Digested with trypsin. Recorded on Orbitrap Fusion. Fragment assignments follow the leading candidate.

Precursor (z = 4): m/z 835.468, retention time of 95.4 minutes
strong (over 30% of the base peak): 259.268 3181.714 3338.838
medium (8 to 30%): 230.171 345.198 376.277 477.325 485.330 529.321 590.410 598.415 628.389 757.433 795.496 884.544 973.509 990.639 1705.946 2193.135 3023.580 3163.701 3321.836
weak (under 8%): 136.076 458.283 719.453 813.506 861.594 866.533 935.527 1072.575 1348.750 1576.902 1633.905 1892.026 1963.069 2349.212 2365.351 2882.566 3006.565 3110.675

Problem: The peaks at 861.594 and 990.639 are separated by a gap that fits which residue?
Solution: The gap comes to 129.045. The residue that fits is glutamate (E), residue mass 129.043.

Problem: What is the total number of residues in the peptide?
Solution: 20 residues long.

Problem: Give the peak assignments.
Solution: {"376.277": "y1", "861.594": "y3", "990.639": "y4", "1348.750": "y7", "1633.905": "y9", "345.198": "b1", "458.283": "b2", "529.321": "b3", "628.389": "b4", "757.433": "b5", "973.509": "b7", "1072.575": "b8", "1576.902": "b10", "1705.946": "b11", "1892.026": "b12", "2349.212": "b16", "3338.838": "parent", "230.171": "whole tag"}

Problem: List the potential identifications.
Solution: [TMT6plex]-DIAVESEVFK[TMT6plex]EWVENDEQK[TMT6plex]K[TMT6plex]
Certainty: 90%

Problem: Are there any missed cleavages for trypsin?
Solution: 2 left uncut: after K10 and K19.

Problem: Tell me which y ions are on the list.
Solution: y1, y3, y4, y7 and y9.

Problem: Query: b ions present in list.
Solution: b1, b2, b3, b4, b5, b7, b8, b10, b11, b12 and b16.